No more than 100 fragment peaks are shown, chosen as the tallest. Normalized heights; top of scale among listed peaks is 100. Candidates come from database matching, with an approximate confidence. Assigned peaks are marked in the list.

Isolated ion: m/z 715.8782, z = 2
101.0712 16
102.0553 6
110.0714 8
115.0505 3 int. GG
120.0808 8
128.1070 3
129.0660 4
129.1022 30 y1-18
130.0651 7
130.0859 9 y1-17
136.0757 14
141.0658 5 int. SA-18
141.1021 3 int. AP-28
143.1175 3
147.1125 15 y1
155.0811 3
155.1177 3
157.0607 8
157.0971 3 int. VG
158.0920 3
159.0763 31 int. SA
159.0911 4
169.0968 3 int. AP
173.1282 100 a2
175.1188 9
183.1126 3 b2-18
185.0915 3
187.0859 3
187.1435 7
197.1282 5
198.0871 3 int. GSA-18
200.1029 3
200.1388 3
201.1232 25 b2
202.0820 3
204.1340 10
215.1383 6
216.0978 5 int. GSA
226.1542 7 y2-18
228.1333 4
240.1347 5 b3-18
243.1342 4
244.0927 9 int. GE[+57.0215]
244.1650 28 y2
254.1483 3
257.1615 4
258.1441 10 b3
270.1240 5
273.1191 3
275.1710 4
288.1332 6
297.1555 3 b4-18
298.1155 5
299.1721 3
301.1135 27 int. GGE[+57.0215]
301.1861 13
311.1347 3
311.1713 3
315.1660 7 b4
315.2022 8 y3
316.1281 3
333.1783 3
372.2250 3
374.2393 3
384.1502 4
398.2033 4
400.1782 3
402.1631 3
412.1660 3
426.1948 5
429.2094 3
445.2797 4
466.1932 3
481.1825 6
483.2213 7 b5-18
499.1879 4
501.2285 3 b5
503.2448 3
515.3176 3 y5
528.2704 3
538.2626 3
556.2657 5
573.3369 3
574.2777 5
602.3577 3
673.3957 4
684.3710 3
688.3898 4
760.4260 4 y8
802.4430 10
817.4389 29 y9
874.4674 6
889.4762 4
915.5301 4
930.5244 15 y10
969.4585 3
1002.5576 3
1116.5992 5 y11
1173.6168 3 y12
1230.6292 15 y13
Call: TVGGE[+57.0215]IGSASSLAPK
Certainty: 90%
Error: +0.4 ppm
Explained intensity: 57%
Bonds covered: 10 of 14
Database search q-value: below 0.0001
Source protein: 60S ribosomal protein L12 (PTTT1_LOCUS18237, A0A8J9TB18)
Position in protein: 16-30
Neutral mass: 1429.742 Da

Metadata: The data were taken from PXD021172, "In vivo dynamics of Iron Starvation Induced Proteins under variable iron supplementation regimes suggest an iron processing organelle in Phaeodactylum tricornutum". Organism(s): Phaeodactylum tricornutum. Sample conditions: material: cells. Proteins were cut into peptides with trypsin. MS instrument: Q Exactive Plus.